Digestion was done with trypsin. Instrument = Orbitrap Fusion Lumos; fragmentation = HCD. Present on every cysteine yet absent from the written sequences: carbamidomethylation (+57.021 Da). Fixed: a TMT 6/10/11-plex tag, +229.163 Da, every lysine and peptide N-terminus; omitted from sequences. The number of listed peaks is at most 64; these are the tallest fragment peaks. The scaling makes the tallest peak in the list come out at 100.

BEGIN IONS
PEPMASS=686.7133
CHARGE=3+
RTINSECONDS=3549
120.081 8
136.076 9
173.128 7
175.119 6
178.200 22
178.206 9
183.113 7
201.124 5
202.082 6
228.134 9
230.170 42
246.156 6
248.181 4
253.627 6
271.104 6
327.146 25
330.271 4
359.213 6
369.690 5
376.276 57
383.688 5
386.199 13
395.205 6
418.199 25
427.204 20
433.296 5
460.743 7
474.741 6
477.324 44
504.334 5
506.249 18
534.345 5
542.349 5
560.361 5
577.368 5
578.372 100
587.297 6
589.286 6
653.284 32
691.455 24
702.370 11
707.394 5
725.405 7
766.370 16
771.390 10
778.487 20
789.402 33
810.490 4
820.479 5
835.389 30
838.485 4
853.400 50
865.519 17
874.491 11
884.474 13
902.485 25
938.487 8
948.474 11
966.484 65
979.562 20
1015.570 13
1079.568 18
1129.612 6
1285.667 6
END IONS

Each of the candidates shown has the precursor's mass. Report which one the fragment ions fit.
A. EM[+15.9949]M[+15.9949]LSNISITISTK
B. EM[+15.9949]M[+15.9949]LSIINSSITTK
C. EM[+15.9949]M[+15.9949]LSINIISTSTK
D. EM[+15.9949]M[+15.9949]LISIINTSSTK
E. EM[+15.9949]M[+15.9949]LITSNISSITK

The answer is B. Matched fragment ions of the b and y series: 8 for A, 14 for B, 9 for C, 9 for D and 6 for E.

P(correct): 99%
What each peak is: 376.276 y1, 477.324 y2, 578.372 y3, 691.455 y4, 778.487 y5, 865.519 y6, 979.562 y7, 359.213 b1, 506.249 b2, 653.284 b3, 766.370 b4, 853.400 b5, 966.484 b6, 1079.568 b7, 560.361 y3-H2O, 589.286 b3-CH4SO, 702.370 b4-CH4SO, 789.402 b5-CH4SO, 835.389 b5-H2O, 902.485 b6-CH4SO, 948.474 b6-H2O, 1015.570 b7-CH4SO, 1129.612 b8-CH4SO, 938.487 a6, 173.128 int(LS-CO), 183.113 int(LS-H2O), 201.124 int(LS), 202.082 int(NS), 228.134 int(IN), 230.170 tag ion